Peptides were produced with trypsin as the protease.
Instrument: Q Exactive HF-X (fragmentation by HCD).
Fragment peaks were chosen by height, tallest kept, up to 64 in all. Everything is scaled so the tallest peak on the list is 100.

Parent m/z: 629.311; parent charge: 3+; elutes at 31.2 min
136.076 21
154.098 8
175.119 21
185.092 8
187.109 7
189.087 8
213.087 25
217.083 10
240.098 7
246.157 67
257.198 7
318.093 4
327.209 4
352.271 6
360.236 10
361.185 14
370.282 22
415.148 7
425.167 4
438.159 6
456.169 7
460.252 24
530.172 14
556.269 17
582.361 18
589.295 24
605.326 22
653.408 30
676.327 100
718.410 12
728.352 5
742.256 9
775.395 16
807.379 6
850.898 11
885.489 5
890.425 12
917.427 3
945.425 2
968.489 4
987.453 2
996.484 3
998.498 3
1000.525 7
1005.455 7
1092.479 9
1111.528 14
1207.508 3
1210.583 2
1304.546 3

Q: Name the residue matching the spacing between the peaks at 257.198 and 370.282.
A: Between the peaks lies a gap of 113.084, matching leucine or isoleucine (L/I), for which the residue mass is 113.084.

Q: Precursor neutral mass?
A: Take the m/z, subtract 1.00728, multiply what remains by 3, and you get 1884.911 Da.

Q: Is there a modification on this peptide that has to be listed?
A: No.

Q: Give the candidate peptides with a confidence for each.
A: KKIPDPDSDDVSEVDAR
Est. probability: 99%

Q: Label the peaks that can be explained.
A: 175.119 is y1+ | 185.092 is int(PD-CO) | 187.109 is int(VS) | 189.087 is int(SE-CO) | 213.087 is int(PD) | 217.083 is int(SE) | 246.157 is y2+ | 257.198 is b2+ | 318.093 is int(DSD) | 352.271 is b3-H2O+ | 361.185 is y3+ | 370.282 is b3+ | 415.148 is int(DPDS) | 425.167 is int(PDPD) | 460.252 is y4+ | 530.172 is int(PDSDD) | 556.269 is b10++ | 582.361 is b5+ | 589.295 is y5+ | 676.327 is y6+ | 775.395 is y7+ | 890.425 is y8+ | 1005.455 is y9+ | 1092.479 is y10+ | 1111.528 is b10+ | 1207.508 is y11+